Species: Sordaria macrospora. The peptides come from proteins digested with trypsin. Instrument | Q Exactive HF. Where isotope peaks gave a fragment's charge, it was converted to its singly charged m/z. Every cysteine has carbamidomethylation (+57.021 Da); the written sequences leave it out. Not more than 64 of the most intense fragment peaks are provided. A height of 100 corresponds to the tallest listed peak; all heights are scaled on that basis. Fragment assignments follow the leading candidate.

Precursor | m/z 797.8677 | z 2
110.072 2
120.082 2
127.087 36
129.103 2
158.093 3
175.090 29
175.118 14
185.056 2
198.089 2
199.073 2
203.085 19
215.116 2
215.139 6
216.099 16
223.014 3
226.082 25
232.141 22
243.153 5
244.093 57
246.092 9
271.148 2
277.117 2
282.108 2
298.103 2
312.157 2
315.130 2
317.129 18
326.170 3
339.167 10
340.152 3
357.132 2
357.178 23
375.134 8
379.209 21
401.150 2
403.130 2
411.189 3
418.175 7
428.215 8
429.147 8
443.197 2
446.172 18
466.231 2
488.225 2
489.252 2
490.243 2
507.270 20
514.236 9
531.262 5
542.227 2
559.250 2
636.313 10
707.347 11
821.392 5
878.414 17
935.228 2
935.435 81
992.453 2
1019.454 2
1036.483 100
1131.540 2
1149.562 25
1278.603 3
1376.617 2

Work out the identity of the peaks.
120.082 immonium F; 158.093 y1-NH3; 175.090 a2; 175.118 y1; 198.089 internal TGG-H2O; 203.085 b2; 215.116 y2-NH3; 215.139 internal LT; 216.099 internal TGG; 226.082 internal NE-H2O; 232.141 y2; 244.093 internal NE; 246.092 internal MN; 315.130 internal NAE; 317.129 b3; 339.167 internal NEL-H2O; 357.178 internal NEL; 375.134 internal MNE; 379.209 y3; 418.175 a4; 429.147 b4-NH3; 446.172 b4; 490.243 y4-NH3; 507.270 y4; 531.262 a5; 542.227 b5-NH3; 559.250 b5; 636.313 y5; 707.347 y6; 821.392 y7; 878.414 y8; 935.435 y9; 1019.454 y10-NH3; 1036.483 y10; 1149.562 y11; 1278.603 y12

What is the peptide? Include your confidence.
1. AMNELTGGNAEQFGR [0.99]

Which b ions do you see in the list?
b2, b3, b4 and b5.

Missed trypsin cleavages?
None.